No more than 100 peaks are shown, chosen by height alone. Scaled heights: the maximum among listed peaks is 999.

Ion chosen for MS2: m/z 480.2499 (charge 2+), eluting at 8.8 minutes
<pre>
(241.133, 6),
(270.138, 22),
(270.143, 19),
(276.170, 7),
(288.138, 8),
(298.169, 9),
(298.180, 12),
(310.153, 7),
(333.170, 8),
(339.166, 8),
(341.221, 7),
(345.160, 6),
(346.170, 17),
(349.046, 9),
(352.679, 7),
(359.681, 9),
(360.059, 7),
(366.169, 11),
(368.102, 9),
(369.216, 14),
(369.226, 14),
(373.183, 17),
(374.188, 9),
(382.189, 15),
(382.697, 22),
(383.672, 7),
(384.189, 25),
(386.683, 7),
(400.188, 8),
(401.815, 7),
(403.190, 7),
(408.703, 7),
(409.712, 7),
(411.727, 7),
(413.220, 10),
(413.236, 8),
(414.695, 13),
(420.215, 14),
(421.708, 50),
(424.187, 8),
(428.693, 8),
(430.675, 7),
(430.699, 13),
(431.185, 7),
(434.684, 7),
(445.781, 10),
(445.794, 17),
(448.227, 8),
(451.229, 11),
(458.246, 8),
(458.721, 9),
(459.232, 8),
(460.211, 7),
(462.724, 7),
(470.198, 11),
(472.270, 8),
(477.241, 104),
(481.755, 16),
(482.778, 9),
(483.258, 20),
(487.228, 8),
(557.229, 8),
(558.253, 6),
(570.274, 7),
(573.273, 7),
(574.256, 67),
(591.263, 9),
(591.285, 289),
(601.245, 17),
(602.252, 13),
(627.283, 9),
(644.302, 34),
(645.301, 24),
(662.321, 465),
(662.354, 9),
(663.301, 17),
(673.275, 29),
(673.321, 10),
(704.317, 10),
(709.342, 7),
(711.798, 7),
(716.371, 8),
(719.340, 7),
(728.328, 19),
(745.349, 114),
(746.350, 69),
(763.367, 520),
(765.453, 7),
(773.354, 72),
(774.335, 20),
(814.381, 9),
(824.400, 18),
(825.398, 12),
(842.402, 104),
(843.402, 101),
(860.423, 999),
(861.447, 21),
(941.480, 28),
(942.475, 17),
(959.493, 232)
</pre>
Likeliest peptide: VPTANGGSTR (99%)
Monoisotopic mass: 958.4832 Da; Intensity explained: 80%; Bond coverage: 7 of 9; Observed mass: 958.485 Da; Order not fixed by the main ion series: G7-S8, T9-R10
Matched peaks:
270.14,internal PTA
276.17,y2
298.18,b3
341.22,a4
346.17,y3-NH3
369.22,b4
373.18,y8-H2O(2+)
382.19,y8(2+)
384.19,internal PTAN
403.19,y4-NH3
420.22,y4
421.71,y9-H2O(2+)
459.23,y5-H2O
460.21,y5-NH3
477.24,y5
483.26,b5
573.27,y6-H2O
574.26,y6-NH3
591.29,y6
644.30,y7-H2O
645.30,y7-H2O iso1
662.32,y7
745.35,y8-H2O
746.35,y8-H2O iso1
763.37,y8
842.40,y9-H2O
843.40,y9-H2O iso1
860.42,y9
959.49,p

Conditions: The sample analysed here came from Caulobacter vibrioides NA1000. Conditions of this sample: strain: NA1000; medium: PYE. Proteins were proteolysed with trypsin. Analysis was carried out on timsTOF Pro.